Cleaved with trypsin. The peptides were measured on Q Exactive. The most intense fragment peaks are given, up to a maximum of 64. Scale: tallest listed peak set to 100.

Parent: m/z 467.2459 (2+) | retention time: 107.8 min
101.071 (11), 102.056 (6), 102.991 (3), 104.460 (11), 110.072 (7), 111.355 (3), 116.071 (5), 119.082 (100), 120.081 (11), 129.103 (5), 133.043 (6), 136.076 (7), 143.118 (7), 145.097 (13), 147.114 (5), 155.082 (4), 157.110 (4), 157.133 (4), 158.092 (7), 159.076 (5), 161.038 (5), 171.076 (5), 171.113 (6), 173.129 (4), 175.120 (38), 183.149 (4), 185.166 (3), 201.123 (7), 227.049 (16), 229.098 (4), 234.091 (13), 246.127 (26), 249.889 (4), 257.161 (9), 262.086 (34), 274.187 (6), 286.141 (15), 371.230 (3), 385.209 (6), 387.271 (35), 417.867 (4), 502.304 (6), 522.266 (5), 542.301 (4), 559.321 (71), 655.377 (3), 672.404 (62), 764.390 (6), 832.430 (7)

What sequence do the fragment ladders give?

The 2+ precursor at m/z 467.2459 corresponds to a neutral mass of 932.477 Da.

y ladder from the C-terminus, baseline water + proton = 19.018:
y1 175.120: +156.102 = R
y2 274.187: +99.067 = V
y3 387.271: +113.084 = L/I
y4 502.304: +115.033 = D
y5 559.321: +57.017 = G
y6 672.404: +113.083 = L/I
y7 832.430: +160.026 = C(+57.02)
Final y -> MH+: 101.05 = T

matched_peptide = TC[+57.0215]IGDLVR; calculated_mass = 932.475 Da. The steps do not tell L from I, so the letters chosen there are not shown by the ladders.

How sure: 99%
Ions assigned: y5 at 559.321; y6 at 672.404; y1 at 175.120; y3 at 387.271; b2 at 262.086; IGD internal at 286.141; a2 at 234.091; y2-NH3 at 257.161; y7 at 832.430; IG-CO internal at 143.118; y1-NH3 at 158.092; Imm-C(cam) at 133.043; GDLV internal at 385.209; y2 at 274.187; y4 at 502.304; IG internal at 171.113; y1-H2O at 157.110; y5-NH3 at 542.301; y6-NH3 at 655.377